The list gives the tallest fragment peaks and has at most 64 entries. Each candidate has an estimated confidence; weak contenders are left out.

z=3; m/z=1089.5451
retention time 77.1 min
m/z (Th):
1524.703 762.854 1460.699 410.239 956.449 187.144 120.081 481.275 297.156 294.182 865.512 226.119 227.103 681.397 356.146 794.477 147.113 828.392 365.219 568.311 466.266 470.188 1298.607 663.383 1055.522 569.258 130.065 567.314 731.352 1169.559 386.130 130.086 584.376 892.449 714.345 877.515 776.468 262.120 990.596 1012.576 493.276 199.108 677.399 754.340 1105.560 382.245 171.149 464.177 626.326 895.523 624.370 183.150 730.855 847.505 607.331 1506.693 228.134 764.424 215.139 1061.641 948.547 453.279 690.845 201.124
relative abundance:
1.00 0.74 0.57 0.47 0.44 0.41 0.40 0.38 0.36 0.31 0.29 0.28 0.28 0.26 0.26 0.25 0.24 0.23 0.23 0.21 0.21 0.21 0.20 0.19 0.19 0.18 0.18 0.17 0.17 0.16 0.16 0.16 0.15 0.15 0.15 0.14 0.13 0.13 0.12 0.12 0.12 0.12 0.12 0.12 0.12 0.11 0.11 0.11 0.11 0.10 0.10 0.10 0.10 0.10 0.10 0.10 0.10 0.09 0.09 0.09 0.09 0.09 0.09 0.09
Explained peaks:
* 147.113 = y1
* 294.182 = y2
* 365.219 = y3
* 466.266 = y4
* 567.314 = y5
* 714.345 = y6
* 828.392 = y7
* 956.449 = y8
* 1055.522 = y9
* 1169.559 = y10
* 1298.607 = y11
* 1524.703 = y13
* 762.854 = y13++
* 215.139 = b2
* 624.370 = b6
* 895.523 = b9
* 130.086 = y1-NH3
* 892.449 = y8-CH4SO
* 1105.560 = y10-CH4SO
* 1460.699 = y13-CH4SO
* 1506.693 = y13-H2O
* 730.855 = y13-CH4SO++
* 754.340 = y13-NH3++
* 493.276 = b5-H2O
* 677.399 = b7-H2O
* 764.424 = b8-H2O
* 877.515 = b9-H2O
* 990.596 = b10-H2O
* 1061.641 = b11-H2O
* 187.144 = a2
* 199.108 = internal PE-CO
* 201.124 = internal SL
* 226.119 = internal PQ
* 227.103 = internal PE
* 228.134 = internal VQ
* 262.120 = internal FN
* 297.156 = internal PQA
* 356.146 = internal PEE
* 410.239 = internal IPQA
* 464.177 = internal FNSD
* 470.188 = internal PEEN
* 481.275 = internal PQAIA
* 568.311 = internal PQAIAS
* 569.258 = internal PEENV
* 120.081 = imm. F
* 731.352 = y13-CH4SO++ iso1
Peptide call: TIPQAIASLLAFNSDSLPEENVQNM[Oxidation]TTAFK
Match probability: 99%
Other contenders: -
Calculated monoisotopic mass: 3265.6177 Da
Error: -1.3 ppm
Share of listed intensity explained: 80%
Protein match: DAK2 domain-containing protein (GQ588_05500, A0A857DFT1)
Organism: Dehalobacter restrictus
Precursor neutral mass: 3265.613 Da

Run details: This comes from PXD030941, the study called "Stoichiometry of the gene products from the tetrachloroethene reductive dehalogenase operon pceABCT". This sample is of Dehalobacter restrictus origin. The proteins had been digested by trypsin. Setup: Orbitrap Exploris 480, HCD.